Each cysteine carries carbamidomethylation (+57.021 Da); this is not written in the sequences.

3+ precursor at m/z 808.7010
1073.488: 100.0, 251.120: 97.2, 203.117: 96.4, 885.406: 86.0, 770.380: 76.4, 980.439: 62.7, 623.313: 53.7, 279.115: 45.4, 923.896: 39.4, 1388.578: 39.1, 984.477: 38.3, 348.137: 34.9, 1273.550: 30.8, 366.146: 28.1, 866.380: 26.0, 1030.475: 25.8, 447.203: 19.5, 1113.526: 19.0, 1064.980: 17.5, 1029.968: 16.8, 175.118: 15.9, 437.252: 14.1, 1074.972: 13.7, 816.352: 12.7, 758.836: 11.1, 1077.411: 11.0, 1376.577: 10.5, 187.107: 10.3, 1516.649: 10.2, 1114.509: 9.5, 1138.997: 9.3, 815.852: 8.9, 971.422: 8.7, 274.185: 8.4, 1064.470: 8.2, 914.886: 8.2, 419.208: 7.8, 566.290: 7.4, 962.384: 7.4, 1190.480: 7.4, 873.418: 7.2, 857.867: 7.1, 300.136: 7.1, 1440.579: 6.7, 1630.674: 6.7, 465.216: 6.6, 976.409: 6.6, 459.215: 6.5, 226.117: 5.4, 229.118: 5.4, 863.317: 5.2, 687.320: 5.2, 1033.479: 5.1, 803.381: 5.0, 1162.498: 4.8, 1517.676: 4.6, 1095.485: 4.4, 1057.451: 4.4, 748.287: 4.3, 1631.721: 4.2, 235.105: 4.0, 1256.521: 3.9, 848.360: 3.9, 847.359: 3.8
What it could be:
#1 FMSVLDTNKDCEVDFGEYVR, 0.99
Calculated mass: 2423.0773 Da; Measured neutral mass: 2423.081 Da; Residues the ladder does not order: none
Fragment ions:
1073.488: 100.0 y18++, 251.120: 97.2 a2, 203.117: 96.4 ?, 885.406: 86.0 y7, 770.380: 76.4 y6, 980.439: 62.7 y16++, 623.313: 53.7 y5, 279.115: 45.4 b2, 923.896: 39.4 y15++, 1388.578: 39.1 y11, 984.477: 38.3 y8, 348.137: 34.9 b3-H2O, 1273.550: 30.8 y10, 366.146: 28.1 b3, 866.380: 26.0 y14++, 1030.475: 25.8 y17++ M+1, 447.203: 19.5 b4-H2O, 1113.526: 19.0 y9, 1064.980: 17.5 y18-NH3++, 1029.968: 16.8 y17++, 175.118: 15.9 y1, 437.252: 14.1 y3, 1074.972: 13.7 ?, 816.352: 12.7 y13++ M+1, 758.836: 11.1 y12++, 1077.411: 11.0 ?, 1376.577: 10.5 ?, 187.107: 10.3 internal-SV, 1516.649: 10.2 y12, 1114.509: 9.5 ?, 1138.997: 9.3 y19++, 815.852: 8.9 y13++, 971.422: 8.7 y16-H2O++, 274.185: 8.4 y2, 1064.470: 8.2 y18-H2O++, 914.886: 8.2 y15-H2O++, 419.208: 7.8 ?, 566.290: 7.4 y4, 962.384: 7.4 ?, 1190.480: 7.4 ?, 873.418: 7.2 ?, 857.867: 7.1 y14-NH3++, 300.136: 7.1 ?, 1440.579: 6.7 ?, 1630.674: 6.7 ?, 465.216: 6.6 b4, 976.409: 6.6 ?, 459.215: 6.5 internal-DTNK, 226.117: 5.4 ?, 229.118: 5.4 internal-LD, 863.317: 5.2 ?, 687.320: 5.2 ?, 1033.479: 5.1 ?, 803.381: 5.0 ?, 1162.498: 4.8 ?, 1517.676: 4.6 ?, 1095.485: 4.4 ?, 1057.451: 4.4 ?, 748.287: 4.3 ?, 1631.721: 4.2 ?, 235.105: 4.0 ?, 1256.521: 3.9 y10-NH3, 848.360: 3.9 ?, 847.359: 3.8 ?

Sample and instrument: Study of how the source of dietary protein changes gut microbiota composition and function in mice, using metaproteomics of fecal samples. Conventional and germ-free C57BL/6J mice were fed a series of defined diets (soy, casein, brown rice, yeast, pea, egg white protein at 20% or 40%) for one week each, with feces collected at the end of each week. Sample conditions: strain: C57BL/6J; material: feces; treatment: 20% casein protein diet. Proteins were cut into peptides with trypsin. Tandem mass spectra were obtained on Q Exactive HF by means of HCD fragmentation.